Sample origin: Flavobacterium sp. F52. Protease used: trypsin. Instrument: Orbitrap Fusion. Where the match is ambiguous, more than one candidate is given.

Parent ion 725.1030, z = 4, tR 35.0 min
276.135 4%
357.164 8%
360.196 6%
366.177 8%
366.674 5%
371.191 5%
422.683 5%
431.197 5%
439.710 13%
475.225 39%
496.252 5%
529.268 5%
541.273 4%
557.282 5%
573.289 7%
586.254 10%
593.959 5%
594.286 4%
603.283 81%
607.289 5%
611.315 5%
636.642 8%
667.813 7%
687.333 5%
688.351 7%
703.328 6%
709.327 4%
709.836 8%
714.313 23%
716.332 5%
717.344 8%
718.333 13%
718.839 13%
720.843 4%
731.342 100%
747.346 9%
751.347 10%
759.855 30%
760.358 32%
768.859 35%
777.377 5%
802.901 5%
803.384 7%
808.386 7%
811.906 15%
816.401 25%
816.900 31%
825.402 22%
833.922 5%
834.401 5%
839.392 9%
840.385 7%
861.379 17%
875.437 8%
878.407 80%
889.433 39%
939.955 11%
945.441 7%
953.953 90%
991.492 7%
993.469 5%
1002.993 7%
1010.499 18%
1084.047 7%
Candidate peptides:
#1 NLQNHYNAIHETTIQELFQQDNAR (99%)
Modified residues: none
Elemental formula: C124H189N39O42
Theoretical neutral mass: 2896.3852 Da
Precursor mass error: -0.8 ppm
Cleavages seen: 12 of 23
Measured neutral mass: 2896.383 Da
Order taken from the database: N1-H5, Y6-E11, N22-R24
Peaks accounted for: 276.14 (int. FQ), 357.16 (y6-H2O 2+), 360.20 (y3), 366.18 (y6 2+), 371.19 (int. IQE), 431.20 (y7-NH3 2+), 439.71 (y7 2+), 475.23 (y4), 496.25 (y8 2+), 586.25 (y5-NH3), 594.29 (b10-H2O 2+), 603.28 (y5), 607.29 (b5), 667.81 (b11 2+), 709.33 (b12-H2O 2+), 714.31 (y6-NH3), 718.33 (b12 2+), 718.84 (b12 2+ M+1), 720.84 (parent-NH3 4+), 731.34 (y6), 759.86 (b13-H2O 2+), 760.36 (b13-NH3 2+), 768.86 (b13 2+), 808.39 (b20 3+), 816.40 (b14-H2O 2+), 816.90 (b14-NH3 2+), 825.40 (b14 2+), 861.38 (y7-NH3), 878.41 (y7), 889.43 (b15 2+), 945.44 (b16-NH3 2+), 953.95 (b16 2+), 991.49 (y8), 1010.50 (b17 2+)